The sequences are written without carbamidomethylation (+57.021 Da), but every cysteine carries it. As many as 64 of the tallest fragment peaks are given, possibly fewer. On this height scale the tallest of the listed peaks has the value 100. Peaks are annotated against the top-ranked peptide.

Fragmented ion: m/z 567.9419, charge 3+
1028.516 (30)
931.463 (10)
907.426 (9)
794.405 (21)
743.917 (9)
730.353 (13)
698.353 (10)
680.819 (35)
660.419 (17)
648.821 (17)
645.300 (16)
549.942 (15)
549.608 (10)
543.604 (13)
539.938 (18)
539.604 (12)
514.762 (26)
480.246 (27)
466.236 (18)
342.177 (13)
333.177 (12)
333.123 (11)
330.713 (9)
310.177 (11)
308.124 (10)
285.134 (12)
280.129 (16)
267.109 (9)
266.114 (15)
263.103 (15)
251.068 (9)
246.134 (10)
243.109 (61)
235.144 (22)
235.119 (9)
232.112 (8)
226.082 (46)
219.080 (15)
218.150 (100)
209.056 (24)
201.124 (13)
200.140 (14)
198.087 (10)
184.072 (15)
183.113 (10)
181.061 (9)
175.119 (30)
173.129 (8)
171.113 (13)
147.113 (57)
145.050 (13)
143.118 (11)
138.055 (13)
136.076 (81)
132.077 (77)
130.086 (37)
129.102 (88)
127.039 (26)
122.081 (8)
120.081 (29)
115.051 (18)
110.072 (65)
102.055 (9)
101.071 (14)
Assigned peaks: none made
Interpretation: no confident match
Neutral mass: 1700.804 Da

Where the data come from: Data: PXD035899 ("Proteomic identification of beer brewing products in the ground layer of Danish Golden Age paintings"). Sample details: material: painting ground layer (canvas). For digestion, trypsin was used. Run on Q Exactive HF, fragmented with HCD.